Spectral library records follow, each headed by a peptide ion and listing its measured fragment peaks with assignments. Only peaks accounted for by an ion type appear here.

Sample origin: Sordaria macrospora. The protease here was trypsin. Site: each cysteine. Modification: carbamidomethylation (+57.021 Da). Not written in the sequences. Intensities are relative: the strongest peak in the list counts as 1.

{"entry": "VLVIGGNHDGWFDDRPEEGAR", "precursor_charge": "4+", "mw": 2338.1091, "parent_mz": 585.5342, "mz": [175.119,185.165,213.160,303.177,312.227,366.152,432.223,562.913,596.274,619.933,638.943,658.316,709.658,717.824,814.423,843.868,929.438,949.406,1549.675,1800.770,2009.871], "intensity": [0.131,1.000,0.710,0.076,0.091,0.031,0.049,0.067,0.037,0.042,0.370,0.171,0.145,0.373,0.365,0.096,0.920,0.069,0.468,0.061,0.163], "ion": ["y1","a2","b2","y3","b3","internal GGNH","y4","y14+++","y10++","y16+++","y17+++","y6","y19+++","y12++","y7","y14++","y8","y17-NH3++","y13","y15","y18-H2O"]}
Est. probability: 0.99